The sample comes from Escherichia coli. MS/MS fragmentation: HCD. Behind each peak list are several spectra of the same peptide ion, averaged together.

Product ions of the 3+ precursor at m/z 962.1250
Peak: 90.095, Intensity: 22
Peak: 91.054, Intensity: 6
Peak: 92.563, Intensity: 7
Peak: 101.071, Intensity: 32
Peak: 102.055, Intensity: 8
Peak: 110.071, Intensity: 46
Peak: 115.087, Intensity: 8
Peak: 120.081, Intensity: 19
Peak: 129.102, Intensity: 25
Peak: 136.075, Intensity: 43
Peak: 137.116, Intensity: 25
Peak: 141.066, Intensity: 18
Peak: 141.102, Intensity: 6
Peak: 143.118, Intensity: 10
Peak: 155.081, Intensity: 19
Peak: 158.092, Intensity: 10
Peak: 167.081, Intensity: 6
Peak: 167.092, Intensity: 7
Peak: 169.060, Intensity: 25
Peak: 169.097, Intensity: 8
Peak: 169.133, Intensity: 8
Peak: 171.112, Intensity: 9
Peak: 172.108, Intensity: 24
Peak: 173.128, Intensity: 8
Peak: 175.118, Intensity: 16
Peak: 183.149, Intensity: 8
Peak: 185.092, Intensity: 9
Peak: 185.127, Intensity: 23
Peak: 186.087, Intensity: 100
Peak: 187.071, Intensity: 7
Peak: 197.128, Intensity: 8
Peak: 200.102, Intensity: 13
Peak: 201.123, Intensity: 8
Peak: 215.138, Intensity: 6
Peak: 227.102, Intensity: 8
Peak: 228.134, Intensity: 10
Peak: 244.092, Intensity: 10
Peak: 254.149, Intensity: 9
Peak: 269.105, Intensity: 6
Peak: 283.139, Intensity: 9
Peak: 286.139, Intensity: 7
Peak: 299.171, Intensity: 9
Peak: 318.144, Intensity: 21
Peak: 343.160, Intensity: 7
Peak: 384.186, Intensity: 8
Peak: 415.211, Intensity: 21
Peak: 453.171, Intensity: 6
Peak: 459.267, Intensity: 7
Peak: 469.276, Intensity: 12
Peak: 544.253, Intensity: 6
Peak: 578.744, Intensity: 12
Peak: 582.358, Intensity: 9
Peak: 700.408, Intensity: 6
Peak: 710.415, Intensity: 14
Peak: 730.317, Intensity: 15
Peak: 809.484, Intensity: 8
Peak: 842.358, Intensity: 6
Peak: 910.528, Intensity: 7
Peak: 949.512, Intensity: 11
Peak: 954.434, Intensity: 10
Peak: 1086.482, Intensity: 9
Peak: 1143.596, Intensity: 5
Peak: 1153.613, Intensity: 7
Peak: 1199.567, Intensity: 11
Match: ANLPGYLGN[+0.9840]CHSSGTVILDQLGEEHMK
Chance of being right: 0.90
Modified residues: deamidation on N9 | Chemical formula: C123H194N34O42S2 | Calculated mass: 2883.3531 Da | From protein: Phosphopentomutase (deoB, P0A6K6) | Order not shown by the fragments: A1-N2, P4-I17, D19-L21, G22-E23, H25-K27
What each peak is:
Q immonium: 101.071
E immonium: 102.055
H immonium: 110.071
y1-18: 129.102
Y immonium: 136.075
a2: 158.092
b2-17: 169.060
b2: 186.087
internal-LGN[+0.9840]: 286.139
b3: 299.171
internal-PGY: 318.144
y3: 415.211
internal-GEEH: 453.171
y4: 544.253
y6: 730.317
y8-17: 954.434
y9: 1086.482
y10: 1199.567